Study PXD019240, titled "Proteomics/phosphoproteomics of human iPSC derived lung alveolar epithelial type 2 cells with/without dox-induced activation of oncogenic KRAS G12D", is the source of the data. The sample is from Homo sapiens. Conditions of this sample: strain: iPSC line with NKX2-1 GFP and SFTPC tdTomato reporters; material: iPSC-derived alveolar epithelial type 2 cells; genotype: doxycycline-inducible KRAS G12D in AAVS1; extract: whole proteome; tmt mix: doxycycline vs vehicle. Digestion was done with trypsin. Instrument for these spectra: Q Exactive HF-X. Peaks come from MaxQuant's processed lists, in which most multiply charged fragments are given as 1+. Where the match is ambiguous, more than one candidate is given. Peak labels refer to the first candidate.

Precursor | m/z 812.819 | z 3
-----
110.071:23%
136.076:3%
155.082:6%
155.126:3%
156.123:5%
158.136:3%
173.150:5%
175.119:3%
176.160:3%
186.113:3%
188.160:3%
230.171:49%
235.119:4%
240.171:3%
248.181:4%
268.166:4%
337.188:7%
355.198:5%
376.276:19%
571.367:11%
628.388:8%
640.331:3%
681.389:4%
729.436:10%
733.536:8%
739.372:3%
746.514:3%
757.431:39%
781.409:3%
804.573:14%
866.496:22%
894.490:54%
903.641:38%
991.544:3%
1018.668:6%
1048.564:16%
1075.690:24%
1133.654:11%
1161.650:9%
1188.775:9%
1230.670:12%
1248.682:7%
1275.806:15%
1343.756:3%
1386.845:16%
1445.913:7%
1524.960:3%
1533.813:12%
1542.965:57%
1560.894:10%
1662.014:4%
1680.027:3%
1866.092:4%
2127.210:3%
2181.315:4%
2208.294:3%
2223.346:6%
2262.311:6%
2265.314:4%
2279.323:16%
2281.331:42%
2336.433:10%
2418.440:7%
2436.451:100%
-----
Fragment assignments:
376.276,y1
733.536,y2
804.573,y3
903.641,y4
1018.668,y5
1075.690,y6
1188.775,y7
1275.806,y8
1445.913,y10
1542.965,y11
1680.027,y12
1866.092,y14
571.367,b2
628.388,b3
757.431,b4
894.490,b5
991.544,b6
1048.564,b7
1161.650,b8
1248.682,b9
681.389,b10 2+
1533.813,b12
1524.960,y11-H2O
1662.014,y12-H2O
1230.670,b9-H2O
1343.756,b10-H2O
729.436,a4
866.496,a5
1133.654,a8
2436.451,parent
155.082,internal PG
235.119,internal HP
268.166,internal PGL
355.198,internal PGLS
110.071,H immonium
230.171,cleaved tag
Candidate peptides:
* (tmt)-IK(succ)GEHPGLSIGDVAK(tmt)K(tmt), probability 0.90
Chemical formula: C101[13C]12H189N24[15N]3O31
Monoisotopic mass: 2435.4356 Da
Intensity explained: 77%
Cleavages seen: 14 of 15
Neutral mass: 2435.435 Da